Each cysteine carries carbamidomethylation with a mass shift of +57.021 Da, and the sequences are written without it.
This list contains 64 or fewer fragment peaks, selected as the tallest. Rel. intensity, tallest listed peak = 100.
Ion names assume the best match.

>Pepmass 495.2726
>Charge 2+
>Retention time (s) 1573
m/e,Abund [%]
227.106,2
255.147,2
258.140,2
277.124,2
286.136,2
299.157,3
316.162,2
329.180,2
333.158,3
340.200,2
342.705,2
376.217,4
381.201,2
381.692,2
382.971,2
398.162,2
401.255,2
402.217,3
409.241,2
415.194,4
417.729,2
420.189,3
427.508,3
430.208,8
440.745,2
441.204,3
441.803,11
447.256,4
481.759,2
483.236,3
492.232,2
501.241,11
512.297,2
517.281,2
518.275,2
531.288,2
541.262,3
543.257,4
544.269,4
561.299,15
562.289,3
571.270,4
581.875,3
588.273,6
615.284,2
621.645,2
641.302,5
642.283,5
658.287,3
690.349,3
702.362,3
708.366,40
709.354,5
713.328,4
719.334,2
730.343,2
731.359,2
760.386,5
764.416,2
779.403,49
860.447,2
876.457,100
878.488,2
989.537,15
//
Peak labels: 376.217 y4, 447.256 y5 +A, 561.299 y6 +N, 708.366 y7 +F, 779.403 y8 +A, 876.457 y9 +P, 544.269 y6-NH3, 690.349 y7-H2O, 381.201 y8-H2O 2+, 381.692 y8-NH3 2+, 989.537 p, 333.158 int(AFN), 420.189 int(FNAS), 430.208 int(PAFN), 501.241 int(PAFNA), 588.273 int(PAFNAS)
Best candidate: IPAFNASAAK (0.99)
Modified residues: none
Calculated mass: 988.5342 Da
Precursor mass error: -3.6 ppm
Matched intensity: 67%
Source protein: non-reducing end alpha-L-arabinofuranosidase (abfA, A0A0H3C6Q9)
Protein positions: 422-431
Neutral mass: 988.531 Da
Order taken from the database: S7-K10

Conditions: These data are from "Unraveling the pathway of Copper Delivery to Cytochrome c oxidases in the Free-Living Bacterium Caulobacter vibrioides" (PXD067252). The sample was obtained from Caulobacter vibrioides NA1000. Sample details: strain: NA1000; material: whole cells. enzyme=trypsin. Tandem mass spectra were obtained on timsTOF Pro.